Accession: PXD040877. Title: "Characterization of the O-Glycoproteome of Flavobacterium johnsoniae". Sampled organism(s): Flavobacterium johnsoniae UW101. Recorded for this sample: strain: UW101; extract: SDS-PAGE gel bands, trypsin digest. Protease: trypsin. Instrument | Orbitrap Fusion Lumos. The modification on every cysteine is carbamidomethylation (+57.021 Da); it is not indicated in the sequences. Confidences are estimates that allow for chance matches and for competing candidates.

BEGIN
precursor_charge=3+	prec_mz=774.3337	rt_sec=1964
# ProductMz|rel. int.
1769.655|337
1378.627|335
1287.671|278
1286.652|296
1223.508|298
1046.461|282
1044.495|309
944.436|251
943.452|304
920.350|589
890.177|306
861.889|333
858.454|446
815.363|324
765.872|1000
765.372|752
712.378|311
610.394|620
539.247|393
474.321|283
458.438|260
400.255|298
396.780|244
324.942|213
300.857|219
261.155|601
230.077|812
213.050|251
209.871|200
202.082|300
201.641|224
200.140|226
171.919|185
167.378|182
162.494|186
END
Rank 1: NDGPTDDDLGNYTKFEYDNK - 90%
Modifications: none
Chemical formula: C99H141N25O40
Theoretical neutral mass: 2319.9768 Da
Precursor mass error: +1.1 ppm
Backbone bonds with an ion: 7 of 19
Organism: Flavobacterium johnsoniae
Neutral mass: 2319.979 Da
Residues whose order the peaks leave open: N1-D2, G3-L9, G10-Y12, F15-E16, Y17-D18, N19-K20
Interpreted peaks:
| m/z | ion |
|---|---|
| 230.077 | b(2) |
| 261.155 | y(2) |
| 539.247 | y(4) |
| 1378.627 | y(11) |
| 815.363 | y(6) |
| 1044.495 | y(8) |
| 943.452 | y(7) |
| 202.082 | a(2) |
| 1046.461 | y(18)++ |
| 213.050 | b(2)-NH3 |